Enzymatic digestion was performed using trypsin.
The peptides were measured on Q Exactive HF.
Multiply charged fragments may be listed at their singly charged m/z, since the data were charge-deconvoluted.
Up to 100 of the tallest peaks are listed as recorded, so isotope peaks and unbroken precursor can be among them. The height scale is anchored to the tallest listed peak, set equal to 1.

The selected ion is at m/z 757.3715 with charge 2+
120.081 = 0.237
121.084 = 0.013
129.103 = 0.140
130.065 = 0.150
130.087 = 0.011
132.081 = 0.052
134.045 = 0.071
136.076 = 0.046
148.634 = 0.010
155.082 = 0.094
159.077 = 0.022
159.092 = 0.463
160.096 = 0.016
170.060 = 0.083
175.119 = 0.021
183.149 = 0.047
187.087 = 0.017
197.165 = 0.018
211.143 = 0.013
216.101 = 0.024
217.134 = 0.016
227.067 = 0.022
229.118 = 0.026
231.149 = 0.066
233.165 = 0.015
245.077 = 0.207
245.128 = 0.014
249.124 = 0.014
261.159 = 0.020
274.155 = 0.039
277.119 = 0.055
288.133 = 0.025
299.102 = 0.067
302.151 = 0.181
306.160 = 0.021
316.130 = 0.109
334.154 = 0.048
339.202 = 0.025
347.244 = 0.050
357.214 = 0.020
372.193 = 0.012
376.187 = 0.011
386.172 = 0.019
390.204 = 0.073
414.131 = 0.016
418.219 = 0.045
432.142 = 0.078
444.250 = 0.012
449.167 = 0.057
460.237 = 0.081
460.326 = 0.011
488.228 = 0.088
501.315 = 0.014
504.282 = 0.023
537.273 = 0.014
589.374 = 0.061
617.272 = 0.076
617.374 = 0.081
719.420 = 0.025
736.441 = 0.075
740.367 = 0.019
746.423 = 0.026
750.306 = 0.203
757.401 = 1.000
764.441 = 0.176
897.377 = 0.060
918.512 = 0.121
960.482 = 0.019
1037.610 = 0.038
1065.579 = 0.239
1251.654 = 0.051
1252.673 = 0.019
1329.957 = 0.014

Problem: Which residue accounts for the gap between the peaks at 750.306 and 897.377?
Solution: Between the peaks lies a gap of 147.071, matching phenylalanine (F), for which the residue mass is 147.068.

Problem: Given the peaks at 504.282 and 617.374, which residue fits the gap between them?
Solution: The gap is 113.092, which matches leucine or isoleucine (L/I), residue mass 113.084.

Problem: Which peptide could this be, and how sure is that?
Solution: KVEFLFPGFWEN[Deamidated] (confidence 0.99)

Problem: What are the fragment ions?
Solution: immonium F at 120.08, immonium F 13C at 121.08, y1 at 134.05, internal-PG at 155.08, immonium W at 159.09, immonium W 13C at 160.10, b2-NH3 at 211.14, internal-FP-CO at 217.13, internal-VE at 229.12, internal-FL-CO at 233.17, y2-H2O at 245.08, internal-FP at 245.13, internal-EF-CO at 249.12, internal-FL at 261.16, internal-EF at 277.12, internal-WE-CO at 288.13, internal-FPG at 302.15, internal-FW-CO at 306.16, internal-WE at 316.13, internal-FW at 334.15, b3-H2O at 339.20, b3 at 357.21, internal-EFL-H2O at 372.19, internal-VEF at 376.19, internal-EFL at 390.20, y3-NH3 at 432.14, y3 at 449.17, internal-PGFW at 488.23, b4 at 504.28, internal-EFLF at 537.27, a5 at 589.37, internal-PGFWE at 617.27, b5 at 617.37, a6 at 736.44, b6-H2O at 746.42, y6 at 750.31, b6 at 764.44, y7 at 897.38, b8 at 918.51, b9 at 1065.58, b10 at 1251.65

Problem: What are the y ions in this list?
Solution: y1, y3, y6 and y7.

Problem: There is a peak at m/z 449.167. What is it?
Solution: The peak at m/z 449.167 belongs to y3, i.e. the last 3 residues (WEN), charge 1+.

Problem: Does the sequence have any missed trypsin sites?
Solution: 1, after K1.

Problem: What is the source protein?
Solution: S-methyl-5'-thioadenosine phosphorylase (BJF96_g2789, A0AA44WN69), residues 296 to 307; number of other genes with the same peptide: 1.